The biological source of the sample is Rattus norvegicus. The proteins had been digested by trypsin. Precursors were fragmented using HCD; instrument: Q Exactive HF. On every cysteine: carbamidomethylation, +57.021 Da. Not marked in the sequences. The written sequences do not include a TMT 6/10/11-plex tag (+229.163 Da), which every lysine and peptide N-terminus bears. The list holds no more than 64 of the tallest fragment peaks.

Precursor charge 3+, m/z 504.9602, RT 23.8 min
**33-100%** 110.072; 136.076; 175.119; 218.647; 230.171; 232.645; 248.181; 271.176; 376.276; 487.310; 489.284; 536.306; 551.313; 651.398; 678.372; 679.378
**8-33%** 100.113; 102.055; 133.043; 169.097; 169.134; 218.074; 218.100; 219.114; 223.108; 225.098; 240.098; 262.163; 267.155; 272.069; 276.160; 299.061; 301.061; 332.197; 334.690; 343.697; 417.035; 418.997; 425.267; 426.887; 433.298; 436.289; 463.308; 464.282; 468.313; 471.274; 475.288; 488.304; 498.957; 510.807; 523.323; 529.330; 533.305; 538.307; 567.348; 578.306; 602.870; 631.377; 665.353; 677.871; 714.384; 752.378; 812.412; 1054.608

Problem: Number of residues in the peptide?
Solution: 8 residues.

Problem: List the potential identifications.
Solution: RVYLSECK 0.95

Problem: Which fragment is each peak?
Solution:
immonium E: 102.06
immonium C(cam): 133.04
immonium Y: 136.08
cleaved tag: 230.17
y1+: 376.28
b2-NH3+: 468.31
b6++: 489.28
parent-H2O+++: 498.96
y2+: 536.31
b3-NH3+: 631.38
y3+: 665.35
y4+: 752.38

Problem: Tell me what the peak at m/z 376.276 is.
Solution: The identity of the m/z 376.276 peak is y1+: the last residue (K), charge 1+.

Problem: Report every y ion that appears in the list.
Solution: y1, y2, y3 and y4.